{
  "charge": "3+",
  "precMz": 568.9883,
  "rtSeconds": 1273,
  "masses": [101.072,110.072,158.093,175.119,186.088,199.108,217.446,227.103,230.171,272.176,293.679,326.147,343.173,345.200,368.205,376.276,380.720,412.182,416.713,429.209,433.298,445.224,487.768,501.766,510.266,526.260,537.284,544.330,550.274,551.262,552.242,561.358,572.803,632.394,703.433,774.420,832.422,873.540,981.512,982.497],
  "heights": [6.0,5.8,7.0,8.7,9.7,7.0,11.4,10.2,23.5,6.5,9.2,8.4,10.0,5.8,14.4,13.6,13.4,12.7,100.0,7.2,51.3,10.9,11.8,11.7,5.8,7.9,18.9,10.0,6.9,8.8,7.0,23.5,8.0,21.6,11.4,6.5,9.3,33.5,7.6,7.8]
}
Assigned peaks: y1 +K(tmt) (376.276), y2 +G (433.298), y3 +Q (561.358), y4 +A (632.394), y5 +A (703.433), y7 +GL (873.540), b3^2+ +(tmt)-RAE (293.679), b5 +MN(deam) (832.422), b5^2+ (416.713), b6^2+ +G (445.224), b7^2+ +L (501.766), b8^2+ +A (537.284), b9^2+ +A (572.803), y3-17 (544.330), internal QG-28 (158.093), internal QG (186.088), imm Q (101.072), intact tag (230.171)
Rank 1: (tmt)-RAEMN(deam)GLAAQGK(tmt)
P(correct): 99%
Lower-ranked matches: none close
Elemental formula: C66[13C]8H127N19[15N]2O22S
Bond coverage: 8 of 11
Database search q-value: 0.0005
Source protein: Fructose-bisphosphate aldolase C (Aldoc, P09117)
Position in protein: 331-342
Organism: Rattus norvegicus
Residues whose order the peaks leave open: R1-E3, M4-N5

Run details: The sample was obtained from Rattus norvegicus. Recorded for this sample: material: adenohypophysis; multiplexed conditions: negative control and GnRH (gonadorelin) treated. For digestion, trypsin was used. Acquisition: HCD on Q Exactive HF.